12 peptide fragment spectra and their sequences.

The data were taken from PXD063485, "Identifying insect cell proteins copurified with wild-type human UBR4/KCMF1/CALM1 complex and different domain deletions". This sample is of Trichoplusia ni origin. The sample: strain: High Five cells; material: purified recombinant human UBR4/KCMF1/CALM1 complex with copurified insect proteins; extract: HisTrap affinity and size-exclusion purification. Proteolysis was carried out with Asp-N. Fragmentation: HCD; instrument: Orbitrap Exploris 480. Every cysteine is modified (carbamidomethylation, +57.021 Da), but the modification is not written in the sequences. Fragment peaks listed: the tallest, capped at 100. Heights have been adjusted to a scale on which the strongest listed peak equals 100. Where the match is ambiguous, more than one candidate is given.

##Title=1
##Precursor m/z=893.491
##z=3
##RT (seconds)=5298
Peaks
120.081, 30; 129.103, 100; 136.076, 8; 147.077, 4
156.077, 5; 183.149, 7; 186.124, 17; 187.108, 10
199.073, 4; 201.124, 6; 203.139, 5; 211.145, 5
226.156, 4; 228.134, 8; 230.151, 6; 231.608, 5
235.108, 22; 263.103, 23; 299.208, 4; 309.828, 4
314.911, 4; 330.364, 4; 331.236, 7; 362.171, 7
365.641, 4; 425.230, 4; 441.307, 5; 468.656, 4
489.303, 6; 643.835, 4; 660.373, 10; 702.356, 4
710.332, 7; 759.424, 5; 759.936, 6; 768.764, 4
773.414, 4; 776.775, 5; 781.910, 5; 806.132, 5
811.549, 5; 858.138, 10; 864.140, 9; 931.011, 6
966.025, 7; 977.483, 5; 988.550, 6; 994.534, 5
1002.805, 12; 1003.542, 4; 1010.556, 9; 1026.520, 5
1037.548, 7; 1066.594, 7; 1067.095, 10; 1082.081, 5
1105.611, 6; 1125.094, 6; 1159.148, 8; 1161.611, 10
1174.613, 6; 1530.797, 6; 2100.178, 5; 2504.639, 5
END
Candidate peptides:
  DFVGKISQLKSWKSGNLDSVGTKLA (0.90)
Cleavages seen: 10 of 24
Protein match: LOW QUALITY PROTEIN: baculoviral IAP repeat-containing protein 6-like (LOC113492500, A0A7E5VBV7)
Assignments:
203.14	y2
331.24	y3
489.30	y5
1161.61	y12
781.91	y15++
1066.59	y20++
1159.15	y22++
263.10	b2
362.17	b3
660.37	b6
988.55	b9
759.42	b13++
1174.61	b22++
235.11	a2
299.21	GKI internal
120.08	immonium F
1067.10	y20++ iso1

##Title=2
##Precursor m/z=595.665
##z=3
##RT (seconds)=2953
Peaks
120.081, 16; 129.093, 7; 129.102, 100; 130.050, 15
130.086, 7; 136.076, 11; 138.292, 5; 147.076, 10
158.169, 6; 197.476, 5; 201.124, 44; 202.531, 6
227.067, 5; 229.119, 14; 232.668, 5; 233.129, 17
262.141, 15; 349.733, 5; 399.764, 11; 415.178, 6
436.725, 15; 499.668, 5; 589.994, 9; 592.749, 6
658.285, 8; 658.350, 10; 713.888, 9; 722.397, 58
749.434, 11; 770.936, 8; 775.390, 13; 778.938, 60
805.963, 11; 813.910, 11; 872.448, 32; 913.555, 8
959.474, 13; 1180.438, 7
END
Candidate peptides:
  DLIKRTVSPCQRALQ (0.99)
Cleavages seen: 7 of 14
Protein match: Heat shock 70 kDa protein cognate 5 (LOC113505692, A0A7E5WTY1)
Assignments:
147.08	y1
775.39	y6
872.45	y7
436.73	y7++
959.47	y8
658.35	y11++
722.40	y12++
778.94	y13++
229.12	b2
913.56	b8
130.05	y1-NH3
713.89	y12-NH3++
201.12	a2
589.99	precursor-NH3+++

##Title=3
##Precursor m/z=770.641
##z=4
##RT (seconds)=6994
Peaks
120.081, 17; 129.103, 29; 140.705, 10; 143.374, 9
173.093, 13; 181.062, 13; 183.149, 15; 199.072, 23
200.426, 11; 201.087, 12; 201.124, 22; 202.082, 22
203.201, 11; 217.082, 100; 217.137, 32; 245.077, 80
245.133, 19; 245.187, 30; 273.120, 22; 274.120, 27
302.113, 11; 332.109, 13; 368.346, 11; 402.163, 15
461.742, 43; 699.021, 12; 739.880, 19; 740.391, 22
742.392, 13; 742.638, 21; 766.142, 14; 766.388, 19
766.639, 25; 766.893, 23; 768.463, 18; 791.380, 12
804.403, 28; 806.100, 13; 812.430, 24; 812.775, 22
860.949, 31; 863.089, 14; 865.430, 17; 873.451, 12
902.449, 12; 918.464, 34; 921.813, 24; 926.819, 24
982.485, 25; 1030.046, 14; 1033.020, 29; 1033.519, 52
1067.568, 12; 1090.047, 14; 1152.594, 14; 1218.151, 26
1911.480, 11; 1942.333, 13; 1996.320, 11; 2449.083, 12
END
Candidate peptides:
  DWNTRTKITQDLEQVITDGLRRYEE (0.90)
Cleavages seen: 10 of 24
Protein match: La-related protein 1-like (LOC113508673, A0A7E5X2W4)
Assignments:
461.74	y7++
739.88	y12++
804.40	y13++
860.95	y14++
918.46	y15++
982.49	y16++
1033.02	y17++
926.82	y23+++
302.11	b2
902.45	b7
865.43	b14++
274.12	a2
766.14	precursor-H2O++++
766.39	precursor-NH3++++
766.64	precursor-NH3++++ iso1
766.89	precursor-NH3++++ iso2
1033.52	y17++ iso1

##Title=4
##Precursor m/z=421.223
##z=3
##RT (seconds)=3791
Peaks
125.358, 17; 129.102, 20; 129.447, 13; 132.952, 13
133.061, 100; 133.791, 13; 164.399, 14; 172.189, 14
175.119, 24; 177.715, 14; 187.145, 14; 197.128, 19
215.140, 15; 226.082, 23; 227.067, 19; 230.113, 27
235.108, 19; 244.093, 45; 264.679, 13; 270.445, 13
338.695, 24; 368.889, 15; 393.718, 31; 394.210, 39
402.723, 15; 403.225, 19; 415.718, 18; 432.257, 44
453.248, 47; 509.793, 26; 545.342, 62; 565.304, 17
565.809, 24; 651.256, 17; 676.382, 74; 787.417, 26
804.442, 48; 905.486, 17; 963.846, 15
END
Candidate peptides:
  DQLTQMLKER (0.99)
Cleavages seen: 7 of 9
Protein match: Spectrin beta chain (LOC113495669, A0A7E5VQ84)
Assignments:
175.12	y1
432.26	y3
545.34	y4
676.38	y5
338.70	y5++
804.44	y6
402.72	y6++
905.49	y7
453.25	y7++
509.79	y8++
244.09	b2
787.42	y6-NH3
393.72	y6-H2O++
394.21	y6-NH3++
565.30	y9-NH3++
226.08	b2-H2O
227.07	b2-NH3
187.15	LT-CO internal
197.13	LT-H2O internal
215.14	LT internal
230.11	TQ internal
565.81	y9-NH3++ iso1

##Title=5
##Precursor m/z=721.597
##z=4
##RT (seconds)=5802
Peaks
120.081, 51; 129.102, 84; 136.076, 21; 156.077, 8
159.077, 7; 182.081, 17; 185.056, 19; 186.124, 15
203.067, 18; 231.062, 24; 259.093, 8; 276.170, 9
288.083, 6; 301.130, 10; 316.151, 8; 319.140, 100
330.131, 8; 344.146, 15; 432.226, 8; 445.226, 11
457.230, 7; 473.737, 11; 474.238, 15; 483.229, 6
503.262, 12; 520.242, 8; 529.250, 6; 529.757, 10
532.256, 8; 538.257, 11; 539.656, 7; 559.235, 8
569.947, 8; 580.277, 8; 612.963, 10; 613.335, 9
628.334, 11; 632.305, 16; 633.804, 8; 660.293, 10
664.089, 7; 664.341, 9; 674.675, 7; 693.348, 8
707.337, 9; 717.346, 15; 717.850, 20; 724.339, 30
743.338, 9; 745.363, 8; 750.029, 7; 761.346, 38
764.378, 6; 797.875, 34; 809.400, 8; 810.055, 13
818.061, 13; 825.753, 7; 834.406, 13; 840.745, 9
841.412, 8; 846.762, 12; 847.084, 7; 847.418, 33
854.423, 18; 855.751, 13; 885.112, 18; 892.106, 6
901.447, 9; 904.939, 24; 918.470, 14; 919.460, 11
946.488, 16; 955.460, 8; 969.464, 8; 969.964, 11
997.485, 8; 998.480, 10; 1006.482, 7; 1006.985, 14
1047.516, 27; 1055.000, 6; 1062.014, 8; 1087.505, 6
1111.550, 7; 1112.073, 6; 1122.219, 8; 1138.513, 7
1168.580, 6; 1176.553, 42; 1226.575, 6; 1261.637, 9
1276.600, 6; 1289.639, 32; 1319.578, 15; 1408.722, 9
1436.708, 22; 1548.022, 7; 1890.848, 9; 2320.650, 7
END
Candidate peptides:
  DDILRFGTEELFKEDEGKEEAIHY (0.99)
Cleavages seen: 20 of 23
Protein match: Chromodomain-helicase-DNA-binding protein Mi-2 homolog isoform X1 (LOC113504594, A0A7E5WPT3)
Assignments:
182.08	y1
319.14	y2
432.23	y3
503.26	y4
632.31	y5
761.35	y6
445.23	y7++
473.74	y8++
538.26	y9++
1319.58	y11
660.29	y11++
724.34	y12++
483.23	y12+++
797.88	y13++
532.26	y13+++
854.42	y14++
569.95	y14+++
612.96	y15+++
885.11	y22+++
664.09	y22++++
231.06	b2
344.15	b3
457.23	b4
613.34	b5
918.47	b8
1047.52	b9
1176.55	b10
1289.64	b11
1436.71	b12
847.42	b14++
904.94	b15++
969.46	b16++
1062.01	b18++
1226.58	b21++
818.06	b21+++
855.75	b22+++
901.45	b23+++
301.13	y2-H2O
743.34	y6-H2O
529.25	y9-H2O++
203.07	a2
316.15	a3
1261.64	a11
1408.72	a12
717.35	precursor-NH3++++
159.08	GT internal
186.12	GK internal
259.09	EE internal
276.17	FK internal
330.13	EEA internal
520.24	FKED internal
120.08	immonium F
136.08	immonium Y
664.34	y22++++ iso1
969.96	b16++ iso1

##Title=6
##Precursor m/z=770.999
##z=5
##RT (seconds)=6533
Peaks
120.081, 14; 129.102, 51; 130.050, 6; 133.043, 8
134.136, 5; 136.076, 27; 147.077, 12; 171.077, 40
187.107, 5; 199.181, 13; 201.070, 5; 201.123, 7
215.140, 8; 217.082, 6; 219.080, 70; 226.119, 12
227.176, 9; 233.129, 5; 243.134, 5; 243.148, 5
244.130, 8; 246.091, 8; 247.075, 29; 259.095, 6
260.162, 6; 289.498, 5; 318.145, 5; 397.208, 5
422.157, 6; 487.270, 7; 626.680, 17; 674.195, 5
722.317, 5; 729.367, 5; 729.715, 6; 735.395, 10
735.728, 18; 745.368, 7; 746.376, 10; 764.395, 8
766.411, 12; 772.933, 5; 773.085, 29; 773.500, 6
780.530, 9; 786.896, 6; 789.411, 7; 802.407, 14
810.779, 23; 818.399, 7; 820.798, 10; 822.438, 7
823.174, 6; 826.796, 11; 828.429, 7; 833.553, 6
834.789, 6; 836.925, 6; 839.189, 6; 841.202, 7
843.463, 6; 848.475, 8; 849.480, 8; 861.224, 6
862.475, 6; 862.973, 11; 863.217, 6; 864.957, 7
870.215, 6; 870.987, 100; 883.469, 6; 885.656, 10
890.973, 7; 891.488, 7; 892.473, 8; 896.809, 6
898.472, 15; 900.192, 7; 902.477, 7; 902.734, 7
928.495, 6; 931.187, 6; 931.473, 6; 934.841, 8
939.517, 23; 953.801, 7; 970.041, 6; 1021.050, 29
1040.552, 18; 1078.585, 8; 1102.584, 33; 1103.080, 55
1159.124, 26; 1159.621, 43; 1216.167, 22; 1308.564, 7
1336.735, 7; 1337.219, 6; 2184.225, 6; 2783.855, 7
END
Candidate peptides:
  DMMNKIGPYEELIIYYHPVTNRHLGFARVVFQ (0.90)
Cleavages seen: 11 of 31
Protein match: [histone H3]-lysine(4) N-trimethyltransferase (LOC113503142, A0A7E5WK94)
Assignments:
147.08	y1
772.93	y13++
870.99	y15++
939.52	y16++
626.68	y16+++
1021.05	y17++
1102.58	y18++
735.40	y18+++
1159.12	y19++
773.09	y19+++
810.78	y20+++
848.48	y21+++
1336.74	y22++
891.49	y22+++
247.08	b2
1308.56	b11
130.05	y1-NH3
862.48	y15-NH3++
219.08	a2
318.15	GPY internal
422.16	YEE internal
487.27	MNKI internal
120.08	immonium F
136.08	immonium Y
735.73	y18+++ iso1
862.97	y15-NH3++ iso1
1103.08	y18++ iso1
1159.62	y19++ iso1

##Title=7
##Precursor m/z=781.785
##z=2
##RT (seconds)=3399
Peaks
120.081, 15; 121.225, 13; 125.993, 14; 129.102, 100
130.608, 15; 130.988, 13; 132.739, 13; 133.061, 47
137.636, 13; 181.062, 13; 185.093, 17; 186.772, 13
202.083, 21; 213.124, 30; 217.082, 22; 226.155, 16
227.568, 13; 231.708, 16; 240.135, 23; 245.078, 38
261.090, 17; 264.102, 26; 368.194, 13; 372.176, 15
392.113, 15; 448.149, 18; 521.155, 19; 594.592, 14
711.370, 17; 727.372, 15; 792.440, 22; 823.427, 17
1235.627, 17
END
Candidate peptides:
  DEM[+15.9949]EFTEAESNMN (0.90)
Cleavages seen: 5 of 12
Assignments:
133.06	y1
264.10	y2
245.08	b2
392.11	b3
521.16	b4
448.15	y4-NH3
217.08	a2
120.08	immonium F

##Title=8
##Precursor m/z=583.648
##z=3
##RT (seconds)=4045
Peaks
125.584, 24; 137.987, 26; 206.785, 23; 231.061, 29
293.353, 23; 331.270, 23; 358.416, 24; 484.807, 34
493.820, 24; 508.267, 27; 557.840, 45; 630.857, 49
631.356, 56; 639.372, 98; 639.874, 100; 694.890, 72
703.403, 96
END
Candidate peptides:
  DDLQYELLKVRSRN (0.90)
Cleavages seen: 5 of 13
Protein match: E3 ubiquitin protein ligase (LOC113491748, A0A7E5V8V6)
Assignments:
631.36	y5
557.84	y9++
639.37	y10++
703.40	y11++
231.06	b2
484.81	y8-NH3++
630.86	y10-NH3++
694.89	y11-NH3++
639.87	y10++ iso1

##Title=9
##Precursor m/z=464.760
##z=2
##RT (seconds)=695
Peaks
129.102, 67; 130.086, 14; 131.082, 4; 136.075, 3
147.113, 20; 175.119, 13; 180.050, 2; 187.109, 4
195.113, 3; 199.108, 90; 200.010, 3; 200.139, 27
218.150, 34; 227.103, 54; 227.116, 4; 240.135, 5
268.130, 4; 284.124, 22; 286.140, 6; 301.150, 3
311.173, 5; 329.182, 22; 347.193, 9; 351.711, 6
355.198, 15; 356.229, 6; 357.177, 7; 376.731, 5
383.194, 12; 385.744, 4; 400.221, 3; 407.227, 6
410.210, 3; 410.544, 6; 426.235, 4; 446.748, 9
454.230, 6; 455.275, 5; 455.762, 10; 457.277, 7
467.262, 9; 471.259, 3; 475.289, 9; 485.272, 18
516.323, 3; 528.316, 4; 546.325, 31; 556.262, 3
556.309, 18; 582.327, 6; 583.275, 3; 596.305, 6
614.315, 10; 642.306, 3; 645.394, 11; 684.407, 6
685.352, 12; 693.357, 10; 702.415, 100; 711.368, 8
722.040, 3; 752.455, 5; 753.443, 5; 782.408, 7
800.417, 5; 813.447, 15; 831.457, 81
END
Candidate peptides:
  PEGVAKEAK (0.99)
Cleavages seen: 8 of 8
Protein match: Protein 4.1 homolog isoform X1 (LOC113494423, A0A7E5VJS5)
Assignments:
147.11	y1
218.15	y2
347.19	y3
475.29	y4
546.33	y5
645.39	y6
702.42	y7
351.71	y7++
831.46	y8
227.10	b2
284.12	b3
383.19	b4
454.23	b5
582.33	b6
711.37	b7
782.41	b8
129.10	y1-H2O
130.09	y1-NH3
200.14	y2-H2O
329.18	y3-H2O
457.28	y4-H2O
528.32	y5-H2O
684.41	y7-H2O
813.45	y8-H2O
407.23	y8-H2O++
693.36	b7-H2O
199.11	a2
355.20	a4
426.24	a5
268.13	EGV-H2O internal
286.14	EGV internal
356.23	GVAK internal
357.18	EGVA internal
400.22	AKEA internal

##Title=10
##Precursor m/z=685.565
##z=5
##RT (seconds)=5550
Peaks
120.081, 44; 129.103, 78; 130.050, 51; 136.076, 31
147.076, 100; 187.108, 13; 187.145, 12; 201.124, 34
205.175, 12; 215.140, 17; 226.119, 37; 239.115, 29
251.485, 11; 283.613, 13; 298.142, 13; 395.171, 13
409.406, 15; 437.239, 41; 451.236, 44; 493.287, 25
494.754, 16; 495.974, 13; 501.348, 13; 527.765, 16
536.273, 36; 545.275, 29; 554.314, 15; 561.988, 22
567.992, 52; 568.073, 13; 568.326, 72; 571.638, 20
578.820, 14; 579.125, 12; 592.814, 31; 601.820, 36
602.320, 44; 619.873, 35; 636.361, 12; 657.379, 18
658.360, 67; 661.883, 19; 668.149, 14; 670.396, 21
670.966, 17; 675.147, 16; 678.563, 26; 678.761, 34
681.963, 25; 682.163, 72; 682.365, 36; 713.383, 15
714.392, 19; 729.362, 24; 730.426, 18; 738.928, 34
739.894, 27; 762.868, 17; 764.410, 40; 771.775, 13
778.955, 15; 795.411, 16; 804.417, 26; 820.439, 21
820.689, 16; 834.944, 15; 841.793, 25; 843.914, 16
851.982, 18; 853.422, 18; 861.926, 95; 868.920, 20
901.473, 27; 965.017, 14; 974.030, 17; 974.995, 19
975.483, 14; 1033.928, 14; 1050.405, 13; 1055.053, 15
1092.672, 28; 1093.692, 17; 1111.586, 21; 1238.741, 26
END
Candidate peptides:
  DLRHLEHSTIIYEDPQHTPLLRLAWNKQ (0.90)
Cleavages seen: 13 of 27
Protein match: DDB1- and CUL4-associated factor 7 (LOC113497522, A0A7E5VX35)
Assignments:
147.08	y1
1238.74	y10
619.87	y10++
670.40	y11++
738.93	y12++
567.99	y14+++
1055.05	y17++
1111.59	y18++
841.79	y21+++
764.41	b6
901.47	b7
451.24	b7++
494.75	b8++
545.28	b9++
601.82	b10++
658.36	b11++
739.89	b12++
804.42	b13++
861.93	b14++
729.36	b18+++
130.05	y1-NH3
661.88	y11-NH3++
730.43	y12-NH3++
965.02	y16-NH3++
536.27	b9-H2O++
592.81	b10-H2O++
795.41	b13-H2O++
853.42	b14-NH3++
201.12	a2
681.96	precursor-H2O^5
682.16	precursor-NH3^5
187.15	TI-CO internal
215.14	TI internal
226.12	PQ internal
239.12	HT internal
136.08	immonium Y
568.33	y14+++ iso1
602.32	b10++ iso1
682.37	precursor-NH3^5 iso1

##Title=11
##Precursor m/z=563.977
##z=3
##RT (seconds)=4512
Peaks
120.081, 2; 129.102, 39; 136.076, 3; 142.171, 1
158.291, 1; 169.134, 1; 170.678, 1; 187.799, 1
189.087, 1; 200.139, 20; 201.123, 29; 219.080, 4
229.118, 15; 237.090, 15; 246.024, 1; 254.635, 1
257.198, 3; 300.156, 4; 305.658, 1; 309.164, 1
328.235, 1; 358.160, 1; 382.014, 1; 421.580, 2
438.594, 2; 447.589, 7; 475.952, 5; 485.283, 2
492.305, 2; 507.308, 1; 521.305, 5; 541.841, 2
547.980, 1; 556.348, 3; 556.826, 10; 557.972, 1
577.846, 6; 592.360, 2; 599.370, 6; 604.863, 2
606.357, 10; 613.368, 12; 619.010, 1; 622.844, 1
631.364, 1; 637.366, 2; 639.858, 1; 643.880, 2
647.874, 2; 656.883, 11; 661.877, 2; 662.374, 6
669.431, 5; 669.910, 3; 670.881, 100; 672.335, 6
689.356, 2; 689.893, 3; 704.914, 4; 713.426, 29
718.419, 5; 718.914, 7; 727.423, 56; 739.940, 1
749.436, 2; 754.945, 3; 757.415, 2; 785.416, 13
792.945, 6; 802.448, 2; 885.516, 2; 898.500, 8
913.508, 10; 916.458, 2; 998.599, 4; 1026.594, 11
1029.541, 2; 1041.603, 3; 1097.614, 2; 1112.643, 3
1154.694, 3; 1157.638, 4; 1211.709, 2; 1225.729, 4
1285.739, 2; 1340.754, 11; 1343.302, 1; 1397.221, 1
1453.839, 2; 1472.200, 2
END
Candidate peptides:
  DIAKKIGTRVEEIMS (0.99)
Cleavages seen: 10 of 14
Protein match: Cleavage and polyadenylation specificity factor subunit 1 (LOC113499249, A0A7E5W4M1)
Assignments:
237.09	y2
229.12	b2
300.16	b3
556.35	b5
669.43	b6
492.31	b9++
541.84	b10++
1211.71	b11
606.36	b11++
1340.75	b12
670.88	b12++
1453.84	b13
727.42	b13++
792.95	b14++
219.08	y2-H2O
622.84	y11-H2O++
661.88	b12-H2O++
662.37	b12-NH3++
718.42	b13-H2O++
718.91	b13-NH3++
201.12	a2
557.97	precursor-H2O+++
200.14	AK internal
257.20	KK internal
328.24	AKK internal
358.16	VEE internal

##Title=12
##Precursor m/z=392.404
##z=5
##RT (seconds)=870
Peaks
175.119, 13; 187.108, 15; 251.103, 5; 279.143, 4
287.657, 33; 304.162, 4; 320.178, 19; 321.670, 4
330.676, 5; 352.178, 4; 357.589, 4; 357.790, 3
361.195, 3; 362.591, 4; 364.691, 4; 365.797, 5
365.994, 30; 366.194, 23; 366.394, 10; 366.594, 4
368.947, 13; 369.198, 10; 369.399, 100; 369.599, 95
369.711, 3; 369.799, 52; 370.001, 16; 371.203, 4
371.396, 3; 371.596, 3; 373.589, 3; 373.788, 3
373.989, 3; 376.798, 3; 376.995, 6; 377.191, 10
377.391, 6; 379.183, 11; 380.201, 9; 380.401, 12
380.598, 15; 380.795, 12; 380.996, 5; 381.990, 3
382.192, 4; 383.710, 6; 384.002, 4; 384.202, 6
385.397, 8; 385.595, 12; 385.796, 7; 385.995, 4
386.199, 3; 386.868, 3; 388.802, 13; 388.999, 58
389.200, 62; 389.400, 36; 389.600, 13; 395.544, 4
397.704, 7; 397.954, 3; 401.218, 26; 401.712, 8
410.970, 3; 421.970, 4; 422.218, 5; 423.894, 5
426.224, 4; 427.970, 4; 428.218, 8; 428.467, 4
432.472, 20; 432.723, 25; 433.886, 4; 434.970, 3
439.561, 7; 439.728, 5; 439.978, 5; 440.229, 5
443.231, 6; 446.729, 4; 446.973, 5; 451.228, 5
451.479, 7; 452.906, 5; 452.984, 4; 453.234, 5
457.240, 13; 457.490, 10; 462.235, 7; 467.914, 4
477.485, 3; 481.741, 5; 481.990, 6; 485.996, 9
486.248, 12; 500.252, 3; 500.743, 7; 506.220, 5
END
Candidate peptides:
  DVRDRDKDRVENRER (0.99)
Cleavages seen: 12 of 14
Protein match: Protein PRRC2C-like (LOC113493000, A0A7E5VE28)
Assignments:
175.12	y1
304.16	y2
287.66	y4++
352.18	y5++
401.71	y6++
320.18	y7+++
401.22	y9+++
439.56	y10+++
369.40	y14^5
371.20	b3
321.67	b5++
379.18	b6++
443.23	b7++
500.74	b8++
386.20	b9+++
462.24	b11+++
500.25	b12+++
279.14	y4-NH3++
187.11	a2
388.80	precursor-H2O^5
389.00	precursor-NH3^5
369.60	y14^5 iso1
369.80	y14^5 iso2
370.00	y14^5 iso3
389.20	precursor-NH3^5 iso1
389.40	precursor-NH3^5 iso2
389.60	precursor-NH3^5 iso3